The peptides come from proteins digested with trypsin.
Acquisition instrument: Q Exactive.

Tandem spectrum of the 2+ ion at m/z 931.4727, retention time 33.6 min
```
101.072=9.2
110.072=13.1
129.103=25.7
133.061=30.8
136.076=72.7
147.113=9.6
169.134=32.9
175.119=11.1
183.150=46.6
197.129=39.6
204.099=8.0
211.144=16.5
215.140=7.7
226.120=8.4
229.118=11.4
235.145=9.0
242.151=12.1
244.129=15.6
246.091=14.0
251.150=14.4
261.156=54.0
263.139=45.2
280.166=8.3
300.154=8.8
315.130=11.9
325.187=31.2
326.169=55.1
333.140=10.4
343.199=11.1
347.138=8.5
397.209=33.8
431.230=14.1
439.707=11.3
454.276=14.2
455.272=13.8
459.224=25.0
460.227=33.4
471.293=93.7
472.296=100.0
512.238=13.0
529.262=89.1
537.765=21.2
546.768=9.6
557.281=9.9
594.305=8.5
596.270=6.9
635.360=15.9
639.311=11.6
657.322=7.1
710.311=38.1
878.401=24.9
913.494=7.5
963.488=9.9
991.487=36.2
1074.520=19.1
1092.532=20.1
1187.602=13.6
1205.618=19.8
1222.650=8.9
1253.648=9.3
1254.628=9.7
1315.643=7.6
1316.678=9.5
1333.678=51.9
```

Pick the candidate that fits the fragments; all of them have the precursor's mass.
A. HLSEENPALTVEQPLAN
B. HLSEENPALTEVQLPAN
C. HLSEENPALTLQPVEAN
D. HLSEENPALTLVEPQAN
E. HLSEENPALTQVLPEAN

Answer: C
Matched b and y ions per candidate: 10 for A, 10 for B, 15 for C, 12 for D and 11 for E.

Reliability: very high
Peak assignments: 101.072: Imm-Q, 110.072: Imm-H, 133.061: y1, 204.099: y2, 251.150: b2, 300.154: internal VEA, 315.130: y3-H2O, 325.187: internal QPV, 326.169: internal PVE, 333.140: y3, 343.199: internal TLQ, 397.209: internal PVEA, 439.707: b8 2+, 512.238: y5-NH3, 529.262: y5, 537.765: b10-H2O 2+, 546.768: b10 2+, 594.305: b11-H2O 2+, 596.270: b5, 639.311: y6-H2O, 657.322: y6, 710.311: b6, 878.401: b8, 963.488: a9, 991.487: b9, 1074.520: b10-H2O, 1092.532: b10, 1187.602: b11-H2O, 1205.618: b11, 1333.678: b12